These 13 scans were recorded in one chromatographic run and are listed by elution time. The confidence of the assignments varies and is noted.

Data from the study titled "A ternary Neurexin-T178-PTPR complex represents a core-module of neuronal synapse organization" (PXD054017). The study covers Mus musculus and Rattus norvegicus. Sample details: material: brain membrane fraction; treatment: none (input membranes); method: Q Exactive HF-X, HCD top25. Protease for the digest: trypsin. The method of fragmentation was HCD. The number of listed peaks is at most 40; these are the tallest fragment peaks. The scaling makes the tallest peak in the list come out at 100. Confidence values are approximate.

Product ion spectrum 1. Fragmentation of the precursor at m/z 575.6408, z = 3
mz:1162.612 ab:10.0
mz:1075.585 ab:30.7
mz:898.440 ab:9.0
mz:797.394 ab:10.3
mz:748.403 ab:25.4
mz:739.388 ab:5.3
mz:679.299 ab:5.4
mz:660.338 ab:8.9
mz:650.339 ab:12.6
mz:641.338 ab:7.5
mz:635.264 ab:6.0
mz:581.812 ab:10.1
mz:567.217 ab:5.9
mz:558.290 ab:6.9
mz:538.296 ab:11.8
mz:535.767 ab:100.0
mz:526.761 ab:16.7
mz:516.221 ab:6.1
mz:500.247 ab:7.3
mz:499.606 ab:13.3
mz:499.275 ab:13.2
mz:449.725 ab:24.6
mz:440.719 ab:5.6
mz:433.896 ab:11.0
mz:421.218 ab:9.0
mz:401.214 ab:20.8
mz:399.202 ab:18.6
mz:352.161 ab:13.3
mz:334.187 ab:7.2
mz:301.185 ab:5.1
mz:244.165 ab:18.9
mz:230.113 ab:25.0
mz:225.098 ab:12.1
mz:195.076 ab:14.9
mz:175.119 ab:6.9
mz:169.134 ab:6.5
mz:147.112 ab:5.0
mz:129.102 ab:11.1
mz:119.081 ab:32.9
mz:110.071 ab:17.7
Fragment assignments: 147.112: y1 +K, 244.165: y2 +P, 1075.585: y10, 538.296: y10^2+, 1162.612: y11 +S, 581.812: y11^2+, 748.403: y14^2+ +PVH, 499.275: y14^3+, 230.113: b2 +TQ, 129.102: y1-H2O, 641.338: y12-H2O^2+, 334.187: internal-PVH, 421.218: internal-PVHS, 110.071: immonium H, 499.606: y14^3+ isotope
Sequences that fit:
#1 TQPVHSPPPREPSAPK (prob. 0.90)
Modifications: none
Formula: C76H121N23O23
Precursor error: +0.0 ppm
From protein: Neural cell adhesion molecule 1 (Ncam1, A0A0G2K0M8)
Species: Rattus norvegicus

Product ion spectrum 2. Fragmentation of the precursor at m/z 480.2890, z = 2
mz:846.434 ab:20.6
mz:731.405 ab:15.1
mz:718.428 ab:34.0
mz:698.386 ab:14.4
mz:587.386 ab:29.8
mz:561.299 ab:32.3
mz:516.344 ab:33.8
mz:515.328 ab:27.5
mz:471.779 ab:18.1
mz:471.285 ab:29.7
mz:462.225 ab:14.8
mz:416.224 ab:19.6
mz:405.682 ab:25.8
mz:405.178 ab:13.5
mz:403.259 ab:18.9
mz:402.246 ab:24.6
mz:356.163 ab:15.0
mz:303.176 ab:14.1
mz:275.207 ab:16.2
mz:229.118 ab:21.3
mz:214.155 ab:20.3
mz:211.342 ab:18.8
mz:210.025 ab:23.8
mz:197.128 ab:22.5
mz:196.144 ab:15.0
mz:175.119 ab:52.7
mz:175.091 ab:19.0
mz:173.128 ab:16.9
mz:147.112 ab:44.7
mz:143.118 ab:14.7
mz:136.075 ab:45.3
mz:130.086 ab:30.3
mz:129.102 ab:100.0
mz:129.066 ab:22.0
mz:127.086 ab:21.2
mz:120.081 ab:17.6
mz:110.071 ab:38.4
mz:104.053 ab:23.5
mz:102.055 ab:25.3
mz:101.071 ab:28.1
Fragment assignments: 147.112: y1 +K, 275.207: y2 +K, 516.344: y5 +LAG, 587.386: y6 +A, 718.428: y7 +M, 129.102: y1-H2O, 130.086: y1-NH3, 356.163: b3-NH3, 101.071: a1, 214.155: a2, 471.285: p-H2O^2+, 471.779: p-NH3^2+, 104.053: immonium M
Sequences that fit:
#1 QLMALAGKK (prob. 0.99)
Modifications: none
Formula: C42H78N12O11S
Precursor error: +0.1 ppm

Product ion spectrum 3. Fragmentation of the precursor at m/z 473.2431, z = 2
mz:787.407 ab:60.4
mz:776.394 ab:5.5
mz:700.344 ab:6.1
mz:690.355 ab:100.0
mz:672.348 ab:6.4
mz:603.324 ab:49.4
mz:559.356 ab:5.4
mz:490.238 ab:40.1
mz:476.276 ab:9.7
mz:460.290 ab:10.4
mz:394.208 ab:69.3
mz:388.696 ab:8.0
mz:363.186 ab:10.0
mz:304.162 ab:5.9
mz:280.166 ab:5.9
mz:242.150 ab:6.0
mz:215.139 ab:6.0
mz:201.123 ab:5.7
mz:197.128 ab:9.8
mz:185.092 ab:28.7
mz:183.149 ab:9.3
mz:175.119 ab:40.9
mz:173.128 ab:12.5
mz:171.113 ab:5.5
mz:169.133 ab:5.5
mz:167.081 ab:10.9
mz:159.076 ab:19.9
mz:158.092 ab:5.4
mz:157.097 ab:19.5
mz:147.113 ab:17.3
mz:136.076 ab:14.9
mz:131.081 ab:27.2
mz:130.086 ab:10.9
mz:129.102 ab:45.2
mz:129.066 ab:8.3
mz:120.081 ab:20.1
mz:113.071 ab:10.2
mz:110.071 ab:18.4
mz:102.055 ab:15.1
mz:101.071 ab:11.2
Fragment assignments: 175.119: y1 +R, 304.162: y2 +E, 490.238: y3 +W, 603.324: y4 +I, 690.355: y5 +S, 787.407: y6 +P, 394.208: y6^2+, 159.076: b2 +AS, 158.092: y1-NH3, 672.348: y5-H2O, 131.081: a2, 157.097: internal-SP-CO, 167.081: internal-SP-H2O, 173.128: internal-SI-CO, 185.092: internal-SP, 201.123: internal-SI, 102.055: immonium E
Sequences that fit:
#1 ASPSIWER (prob. 0.99)
Modifications: none
Formula: C42H64N12O13
Precursor error: +0.1 ppm

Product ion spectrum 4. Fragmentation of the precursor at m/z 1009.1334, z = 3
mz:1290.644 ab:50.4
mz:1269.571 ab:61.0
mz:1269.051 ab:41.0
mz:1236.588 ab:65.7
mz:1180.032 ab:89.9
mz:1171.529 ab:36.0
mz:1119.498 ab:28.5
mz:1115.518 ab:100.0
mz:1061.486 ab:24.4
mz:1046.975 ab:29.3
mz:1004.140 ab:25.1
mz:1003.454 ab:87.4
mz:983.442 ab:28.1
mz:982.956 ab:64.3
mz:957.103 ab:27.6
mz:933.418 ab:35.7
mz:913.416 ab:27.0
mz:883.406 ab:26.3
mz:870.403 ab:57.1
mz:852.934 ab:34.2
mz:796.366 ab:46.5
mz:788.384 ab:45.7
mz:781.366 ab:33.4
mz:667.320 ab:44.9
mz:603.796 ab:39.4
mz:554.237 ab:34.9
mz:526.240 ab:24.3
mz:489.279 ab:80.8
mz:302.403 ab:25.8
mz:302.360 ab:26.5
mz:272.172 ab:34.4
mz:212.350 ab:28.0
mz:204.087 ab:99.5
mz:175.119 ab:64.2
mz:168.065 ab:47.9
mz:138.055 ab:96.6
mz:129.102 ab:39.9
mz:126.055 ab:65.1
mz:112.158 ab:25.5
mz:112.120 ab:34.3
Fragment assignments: 175.119: y1 +R, 489.279: y4 +VTN, 788.384: y7 +SPD, 603.796: y10^2+ +FRD, 883.406: y15^2+, 982.956: y17^2+ +AQ, 1046.975: y18^2+ +Q, 1115.518: y19^2+ +H, 1180.032: y20^2+ +E, 1236.588: y21^2+ +L, 913.416: y23^3+ +EH, 957.103: y24^3+ +M, 554.237: b5, 667.320: b6 +L, 796.366: b7 +E, 933.418: b8 +H, 1061.486: b9 +Q, 781.366: b14^2+, 1119.498: b19^2+, 1269.051: b22^2+ +SPD, 1171.529: y20-NH3^2+, 129.102: a2, 526.240: a5, 1003.454: p-NH3^3+, 983.442: y17^2+ isotope, 1269.571: b22^2+ isotope
Sequences that fit:
#1 GVMEHLEHQAQGFPEEFRDSPDVTNR (prob. 0.90)
Modifications: none
Formula: C129H193N39O44S
Precursor error: -0.0 ppm
From protein: Spectrin beta chain, erythrocytic (Sptb, P15508)
Species: Mus musculus

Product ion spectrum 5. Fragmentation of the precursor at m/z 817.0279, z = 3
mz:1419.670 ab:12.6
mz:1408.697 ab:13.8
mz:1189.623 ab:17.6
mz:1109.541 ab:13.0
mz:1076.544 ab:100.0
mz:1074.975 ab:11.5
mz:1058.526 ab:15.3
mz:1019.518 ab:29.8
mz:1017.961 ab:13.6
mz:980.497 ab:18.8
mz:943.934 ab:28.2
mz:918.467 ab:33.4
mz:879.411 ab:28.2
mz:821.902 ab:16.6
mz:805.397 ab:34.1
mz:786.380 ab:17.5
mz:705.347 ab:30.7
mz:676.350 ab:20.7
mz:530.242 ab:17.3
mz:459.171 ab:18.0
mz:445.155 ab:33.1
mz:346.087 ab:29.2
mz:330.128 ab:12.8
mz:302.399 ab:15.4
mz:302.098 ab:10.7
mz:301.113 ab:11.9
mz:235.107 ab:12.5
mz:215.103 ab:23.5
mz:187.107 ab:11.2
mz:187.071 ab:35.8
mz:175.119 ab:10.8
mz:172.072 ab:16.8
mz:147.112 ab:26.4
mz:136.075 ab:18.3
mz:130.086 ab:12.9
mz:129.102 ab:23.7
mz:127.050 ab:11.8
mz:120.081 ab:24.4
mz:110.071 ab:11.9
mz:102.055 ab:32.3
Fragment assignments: 147.112: y1 +K, 705.347: y6, 980.497: y8 +FK, 1109.541: y9 +E, 676.350: y11^2+ +EL, 1408.697: y12 +G, 786.380: y13^2+ +Y, 821.902: y14^2+ +A, 879.411: y15^2+ +D, 943.934: y16^2+ +E, 1074.975: y18^2+ +DF, 172.072: b3 +GGG, 301.113: b4 +E, 129.102: y1-H2O, 130.086: y1-NH3, 302.098: internal-GED, 102.055: immonium E, 120.081: immonium F, 136.075: immonium Y
Sequences that fit:
#1 GGGEDFEDAYGELEFKNDETVK (prob. 0.99)
Modifications: none
Formula: C106H153N25O42
Precursor error: +0.6 ppm
From protein: Sodium/calcium exchanger 3 (Slc8a3, S4R2P9)
Species: Mus musculus
Looks chimeric with: VDDDLGTIESLEEAK, charge 2, m/z 817.39; its peaks: 215.103: b2, 330.128: b3, 445.155: b4, 805.397: y7, 918.467: y8, 1019.518: y9, 1076.544: y10, 1189.623: y11, 1419.670: y13

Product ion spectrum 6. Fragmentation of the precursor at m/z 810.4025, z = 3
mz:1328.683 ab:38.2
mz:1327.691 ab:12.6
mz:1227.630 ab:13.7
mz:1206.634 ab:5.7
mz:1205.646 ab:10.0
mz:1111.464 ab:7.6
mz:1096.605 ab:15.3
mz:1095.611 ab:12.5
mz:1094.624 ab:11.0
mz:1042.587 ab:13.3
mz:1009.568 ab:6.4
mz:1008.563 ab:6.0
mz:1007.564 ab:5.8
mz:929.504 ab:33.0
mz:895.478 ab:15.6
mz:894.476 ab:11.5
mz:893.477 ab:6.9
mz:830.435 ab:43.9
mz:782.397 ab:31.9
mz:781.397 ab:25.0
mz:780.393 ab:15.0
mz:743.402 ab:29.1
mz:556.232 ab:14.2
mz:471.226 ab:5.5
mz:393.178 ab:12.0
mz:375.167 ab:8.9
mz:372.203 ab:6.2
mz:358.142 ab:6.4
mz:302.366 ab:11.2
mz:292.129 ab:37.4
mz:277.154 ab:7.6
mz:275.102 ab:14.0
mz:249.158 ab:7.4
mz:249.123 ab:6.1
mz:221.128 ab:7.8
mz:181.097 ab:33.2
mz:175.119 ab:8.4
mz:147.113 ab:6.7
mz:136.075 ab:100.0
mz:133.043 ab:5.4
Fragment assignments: 175.119: y1 +R, 743.402: y6, 372.203: y6^2+, 830.435: y7 +S, 929.504: y8 +V, 1042.587: y9 +L, 1205.646: y10 +Y, 249.123: b2 +TF, 1111.464: b10, 221.128: a2, 249.158: internal-LY-CO, 277.154: internal-LY, 133.043: immonium C(cam), 136.075: immonium Y, 1206.634: y10 isotope
Sequences that fit:
#1 TFC[Carbamidomethyl]FANNGQALYLVSPTEIQR (prob. 0.90)
Modifications: carbamidomethylation on C3
Formula: C108H165N29O33S
Precursor error: +0.5 ppm
From protein: Syntaxin-binding protein 5 (Stxbp5, Q8K400)
Species: Mus musculus

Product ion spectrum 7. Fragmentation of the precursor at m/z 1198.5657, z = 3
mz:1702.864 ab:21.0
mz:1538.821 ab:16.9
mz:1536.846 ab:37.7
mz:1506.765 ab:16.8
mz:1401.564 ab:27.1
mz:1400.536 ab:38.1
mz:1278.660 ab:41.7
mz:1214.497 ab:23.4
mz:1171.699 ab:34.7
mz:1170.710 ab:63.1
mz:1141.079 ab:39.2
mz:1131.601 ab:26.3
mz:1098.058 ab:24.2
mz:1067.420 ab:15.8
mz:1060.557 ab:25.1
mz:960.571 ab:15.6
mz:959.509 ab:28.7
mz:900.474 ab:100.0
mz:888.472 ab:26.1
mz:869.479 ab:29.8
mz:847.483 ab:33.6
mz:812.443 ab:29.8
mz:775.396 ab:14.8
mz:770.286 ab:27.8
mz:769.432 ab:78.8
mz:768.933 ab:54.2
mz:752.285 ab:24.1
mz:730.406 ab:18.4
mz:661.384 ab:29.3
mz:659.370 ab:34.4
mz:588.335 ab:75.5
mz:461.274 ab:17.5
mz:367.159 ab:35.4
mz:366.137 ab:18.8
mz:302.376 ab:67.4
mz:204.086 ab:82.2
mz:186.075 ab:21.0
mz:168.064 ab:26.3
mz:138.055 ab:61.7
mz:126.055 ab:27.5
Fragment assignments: 461.274: y5, 661.384: y7 +SL, 847.483: y9 +SV, 960.571: y10 +L, 1170.710: y12 +PL, 1536.846: y16, 768.933: y16^2+, 812.443: y17^2+ +S, 770.286: b7, 1067.420: b10 +PEA, 1214.497: b11 +F, 1400.536: b13 +GE, 752.285: b7-H2O, 367.159: internal-PGPD, 769.432: y16^2+ isotope, 1171.699: y12 isotope
Sequences that fit:
#1 EAHESSEPEAFGEPASEGESPGPDPLLSVSLGGLSK (prob. 0.90)
Modifications: none
Formula: C154H237N39O60
Precursor error: +1.7 ppm
From protein: Serine/threonine-protein kinase LMTK1 (Aatk, Q80YE4)
Species: Mus musculus

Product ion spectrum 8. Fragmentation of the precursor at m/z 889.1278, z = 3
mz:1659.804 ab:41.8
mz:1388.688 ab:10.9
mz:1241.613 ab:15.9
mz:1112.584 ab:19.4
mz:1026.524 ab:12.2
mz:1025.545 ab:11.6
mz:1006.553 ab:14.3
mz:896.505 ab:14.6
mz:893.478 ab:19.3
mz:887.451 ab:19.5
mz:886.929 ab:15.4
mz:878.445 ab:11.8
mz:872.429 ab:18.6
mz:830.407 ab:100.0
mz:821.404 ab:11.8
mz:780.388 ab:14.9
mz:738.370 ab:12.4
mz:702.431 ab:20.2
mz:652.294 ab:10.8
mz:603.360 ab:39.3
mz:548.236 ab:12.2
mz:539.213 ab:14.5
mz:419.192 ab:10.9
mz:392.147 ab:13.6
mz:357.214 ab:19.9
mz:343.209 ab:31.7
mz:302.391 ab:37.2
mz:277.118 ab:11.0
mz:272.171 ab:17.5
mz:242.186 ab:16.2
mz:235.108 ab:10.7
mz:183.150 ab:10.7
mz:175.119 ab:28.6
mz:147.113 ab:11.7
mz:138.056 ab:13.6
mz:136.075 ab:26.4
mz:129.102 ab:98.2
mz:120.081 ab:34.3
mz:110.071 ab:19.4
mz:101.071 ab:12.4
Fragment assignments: 175.119: y1 +R, 272.171: y2 +P, 343.209: y3 +A, 603.360: y5 +FI, 702.431: y6 +V, 896.505: y8 +GH, 1025.545: y9 +E, 1112.584: y10 +S, 1241.613: y11 +E, 1388.688: y12 +F, 738.370: y13^2+ +S, 1659.804: y15 +PS, 830.407: y15^2+, 886.929: y16^2+ +L, 242.186: b2 +LK, 357.214: b3 +D, 780.388: b6 +FEF, 893.478: b7 +L, 1006.553: b8 +L, 821.404: y15-H2O^2+, 878.445: y16-NH3^2+, 235.108: internal-SF, 277.118: internal-FE, 392.147: internal-DFE, 419.192: internal-PSSF, 539.213: internal-DFEF, 548.236: internal-PSSFE, 110.071: immonium H, 120.081: immonium F
Sequences that fit:
#1 LKDFEFLLPSSFESEGHVFIAPR (prob. 0.99)
Modifications: none
Formula: C126H185N29O35
Precursor error: +1.0 ppm

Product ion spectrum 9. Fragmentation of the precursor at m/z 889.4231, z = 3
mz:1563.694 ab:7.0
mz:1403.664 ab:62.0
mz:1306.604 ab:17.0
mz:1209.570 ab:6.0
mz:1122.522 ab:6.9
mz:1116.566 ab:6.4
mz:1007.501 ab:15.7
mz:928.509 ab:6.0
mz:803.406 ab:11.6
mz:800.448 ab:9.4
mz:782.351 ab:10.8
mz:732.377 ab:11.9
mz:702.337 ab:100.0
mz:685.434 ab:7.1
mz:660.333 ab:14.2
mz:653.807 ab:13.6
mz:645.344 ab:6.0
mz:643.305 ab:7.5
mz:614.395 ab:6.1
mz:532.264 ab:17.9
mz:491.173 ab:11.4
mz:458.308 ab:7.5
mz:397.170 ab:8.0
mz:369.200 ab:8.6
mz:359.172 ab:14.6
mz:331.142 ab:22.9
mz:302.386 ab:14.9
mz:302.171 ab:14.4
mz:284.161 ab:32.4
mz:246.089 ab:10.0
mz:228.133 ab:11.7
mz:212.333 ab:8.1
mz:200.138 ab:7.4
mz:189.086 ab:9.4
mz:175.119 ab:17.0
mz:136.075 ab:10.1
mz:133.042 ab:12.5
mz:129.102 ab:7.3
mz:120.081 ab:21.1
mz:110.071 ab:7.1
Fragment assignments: 175.119: y1 +R, 369.200: y3 +GH, 532.264: y4 +Y, 645.344: y5 +I, 732.377: y6 +S, 803.406: y7 +A, 1007.501: y9 +GF, 1122.522: y10 +D, 1209.570: y11 +S, 1306.604: y12 +P, 653.807: y12^2+, 1403.664: y13 +P, 702.337: y13^2+, 1563.694: y14 +C[Carbamidomethyl], 782.351: y14^2+, 189.086: b2 +ST, 302.171: b3 +L, 660.333: b6 +MNI, 284.161: b3-H2O, 643.305: b6-NH3, 200.138: internal-NI-CO, 228.133: internal-NI, 246.089: internal-MN, 331.142: internal-LC[Carbamidomethyl]G, 359.172: internal-LMN, 397.170: internal-PPSD, 491.173: internal-C[Carbamidomethyl]GLC[Carbamidomethyl], 110.071: immonium H, 120.081: immonium F, 133.042: immonium C(cam), 136.075: immonium Y
Sequences that fit:
#1 STLMNILC[Carbamidomethyl]GLC[Carbamidomethyl]PPSDGFASIYGHR (prob. 0.99)
Modifications: carbamidomethylation on C8 and carbamidomethylation on C11
Formula: C115H180N32O35S3
Precursor error: +0.9 ppm

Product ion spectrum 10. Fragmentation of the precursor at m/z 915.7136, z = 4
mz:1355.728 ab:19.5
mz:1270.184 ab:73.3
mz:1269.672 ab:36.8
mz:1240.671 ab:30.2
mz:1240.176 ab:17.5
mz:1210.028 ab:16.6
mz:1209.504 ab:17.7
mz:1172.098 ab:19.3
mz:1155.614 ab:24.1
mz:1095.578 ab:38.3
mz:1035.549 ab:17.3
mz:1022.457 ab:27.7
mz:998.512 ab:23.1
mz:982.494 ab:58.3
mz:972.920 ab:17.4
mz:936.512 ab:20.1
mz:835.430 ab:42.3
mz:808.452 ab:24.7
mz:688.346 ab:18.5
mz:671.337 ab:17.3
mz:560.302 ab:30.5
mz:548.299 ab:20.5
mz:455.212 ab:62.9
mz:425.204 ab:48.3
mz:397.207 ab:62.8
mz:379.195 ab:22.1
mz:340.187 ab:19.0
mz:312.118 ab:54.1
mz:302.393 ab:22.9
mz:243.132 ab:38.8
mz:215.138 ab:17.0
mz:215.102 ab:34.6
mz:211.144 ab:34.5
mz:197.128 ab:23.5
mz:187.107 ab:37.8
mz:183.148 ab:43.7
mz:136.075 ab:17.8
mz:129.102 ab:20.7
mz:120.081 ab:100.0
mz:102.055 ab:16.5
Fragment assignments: 560.302: y5, 835.430: y7 +FQ, 982.494: y8 +F, 1095.578: y9 +I, 548.299: y9^2+, 1355.728: y11 +FI, 1269.672: y22^2+, 312.118: b3 +[Gln->pyro-Glu]-QAE, 425.204: b4 +I, 129.102: y1-H2O, 671.337: y6-NH3, 397.207: a4, 183.148: internal-PL-CO, 187.107: internal-SV, 197.128: internal-PV, 211.144: internal-PL, 215.138: internal-EI-CO, 243.132: internal-EI, 340.187: internal-PLE, 455.212: internal-PLED, 102.055: immonium E, 120.081: immonium F, 136.075: immonium Y, 1270.184: y22^2+ isotope
Sequences that fit:
#1 [Gln->pyro-Glu]-QAEIENPLEDPVTGDYVHKSVFIIFFQGDQLK (prob. 0.90)
Modifications: cyclisation to pyroglutamate on the N-terminus
Formula: C169H251N39O52
Precursor error: +1.6 ppm

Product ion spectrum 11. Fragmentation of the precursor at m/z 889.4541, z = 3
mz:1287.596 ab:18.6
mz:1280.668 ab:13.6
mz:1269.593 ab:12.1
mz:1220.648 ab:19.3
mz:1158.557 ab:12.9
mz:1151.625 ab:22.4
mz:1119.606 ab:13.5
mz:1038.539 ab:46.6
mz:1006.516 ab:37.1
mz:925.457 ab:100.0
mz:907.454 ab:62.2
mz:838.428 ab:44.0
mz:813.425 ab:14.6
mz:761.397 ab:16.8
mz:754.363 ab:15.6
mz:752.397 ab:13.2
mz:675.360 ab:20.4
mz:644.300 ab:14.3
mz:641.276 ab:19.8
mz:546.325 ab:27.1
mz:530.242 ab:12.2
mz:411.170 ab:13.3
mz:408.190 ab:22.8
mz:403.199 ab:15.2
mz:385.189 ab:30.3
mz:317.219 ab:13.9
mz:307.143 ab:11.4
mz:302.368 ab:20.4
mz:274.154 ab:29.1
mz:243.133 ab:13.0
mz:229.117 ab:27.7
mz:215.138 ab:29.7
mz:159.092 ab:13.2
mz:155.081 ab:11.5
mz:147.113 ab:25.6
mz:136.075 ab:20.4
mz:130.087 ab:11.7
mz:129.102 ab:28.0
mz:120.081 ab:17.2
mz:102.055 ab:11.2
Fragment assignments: 147.113: y1 +K, 317.219: y3 +GL, 546.325: y5 +TQ, 675.360: y6 +E, 838.428: y7 +Y, 925.457: y8 +S, 1038.539: y9 +L, 1151.625: y10 +L, 1280.668: y11 +E, 243.133: b2 +EL, 530.242: b8^2+, 1158.557: b9 +V, 1287.596: b10 +E, 644.300: b10^2+, 129.102: y1-H2O, 130.087: y1-NH3, 907.454: y8-H2O, 1269.593: b10-H2O, 102.055: a1, 215.138: a2, 229.117: internal-LD, 136.075: immonium Y, 159.092: immonium W
Sequences that fit:
#1 ELC[Carbamidomethyl]NWLDKVEVELLSYETQGLK (prob. 0.99)
Modifications: carbamidomethylation on C3
Formula: C119H188N28O39S
Precursor error: +3.6 ppm
From protein: Dystonin (Dst, Q91ZU6)
Species: Mus musculus

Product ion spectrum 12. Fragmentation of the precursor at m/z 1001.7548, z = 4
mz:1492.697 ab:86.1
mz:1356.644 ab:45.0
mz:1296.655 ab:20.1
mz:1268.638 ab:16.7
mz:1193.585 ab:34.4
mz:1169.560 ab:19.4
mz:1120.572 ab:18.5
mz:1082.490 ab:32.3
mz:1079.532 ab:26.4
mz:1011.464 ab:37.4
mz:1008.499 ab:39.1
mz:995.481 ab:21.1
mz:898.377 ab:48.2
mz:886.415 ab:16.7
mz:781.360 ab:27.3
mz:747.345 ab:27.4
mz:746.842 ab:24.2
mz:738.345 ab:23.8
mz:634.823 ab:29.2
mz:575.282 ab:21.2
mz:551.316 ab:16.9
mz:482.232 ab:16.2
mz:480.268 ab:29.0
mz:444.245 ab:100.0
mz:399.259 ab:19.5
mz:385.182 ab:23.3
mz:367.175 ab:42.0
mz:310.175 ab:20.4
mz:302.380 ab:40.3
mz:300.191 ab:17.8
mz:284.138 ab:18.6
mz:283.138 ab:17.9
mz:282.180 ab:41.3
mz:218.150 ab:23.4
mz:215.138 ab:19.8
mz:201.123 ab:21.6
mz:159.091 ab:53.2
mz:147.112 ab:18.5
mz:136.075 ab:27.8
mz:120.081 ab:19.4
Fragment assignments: 147.112: y1 +K, 218.150: y2 +A, 444.245: y4 +PE, 575.282: y5 +M, 738.345: y6 +Y, 898.377: y7 +C[Carbamidomethyl], 1011.464: y8 +I, 1082.490: y9 +A, 1492.697: y13, 746.842: y13^2+, 995.481: y17^2+, 201.123: y2-NH3, 886.415: b9-H2O, 1169.560: b12-H2O, 1268.638: b13-H2O, 215.138: a2, 282.180: internal-IPA, 283.138: internal-PAN, 284.138: internal-PW, 300.191: internal-SVL, 367.175: internal-PWT-H2O, 385.182: internal-PWT, 399.259: internal-VSVL, 482.232: internal-PANQA, 136.075: immonium Y, 159.091: immonium W, 747.345: y13^2+ isotope
Sequences that fit:
#1 LESLTDASSPVSVLVWTTQPWTIPANQAIC[Carbamidomethyl]YMPEAK (prob. 0.90)
Modifications: carbamidomethylation on C30
Formula: C180H279N43O56S2
Precursor error: +3.8 ppm
From protein: Isoleucine--tRNA ligase, mitochondrial (Iars2, Q8BIJ6)
Species: Mus musculus

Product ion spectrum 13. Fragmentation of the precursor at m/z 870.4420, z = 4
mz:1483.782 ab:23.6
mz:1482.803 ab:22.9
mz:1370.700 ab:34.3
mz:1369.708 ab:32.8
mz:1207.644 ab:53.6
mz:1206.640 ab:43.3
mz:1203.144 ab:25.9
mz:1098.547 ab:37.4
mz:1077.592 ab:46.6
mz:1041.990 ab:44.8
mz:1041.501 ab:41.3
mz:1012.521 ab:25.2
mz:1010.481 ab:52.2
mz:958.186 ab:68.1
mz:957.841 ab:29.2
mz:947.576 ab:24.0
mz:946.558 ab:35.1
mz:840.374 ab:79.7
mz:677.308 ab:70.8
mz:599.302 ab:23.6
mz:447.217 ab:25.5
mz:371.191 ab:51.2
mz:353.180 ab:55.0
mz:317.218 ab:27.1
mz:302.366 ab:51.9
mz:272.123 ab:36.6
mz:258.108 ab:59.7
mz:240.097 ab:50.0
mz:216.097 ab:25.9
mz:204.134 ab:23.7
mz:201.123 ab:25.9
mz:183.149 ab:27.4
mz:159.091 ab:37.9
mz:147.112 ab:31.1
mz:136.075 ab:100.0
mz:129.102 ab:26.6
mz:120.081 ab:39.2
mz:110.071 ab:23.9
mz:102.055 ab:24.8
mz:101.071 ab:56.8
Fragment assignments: 147.112: y1 +K, 204.134: y2 +G, 447.217: y4 +NE, 677.308: y6 +TE, 840.374: y7 +Y, 1010.481: y9 +GL, 1041.501: y17^2+, 129.102: y1-H2O, 272.123: b3-H2O, 371.191: b4-H2O, 599.302: b6-H2O, 101.071: immonium Q, 102.055: immonium E, 136.075: immonium Y, 159.091: immonium W, 1041.990: y17^2+ isotope
Sequences that fit:
#1 TSTVDLPIESQLLWQLDREMLGLYTENEGK (prob. 0.60)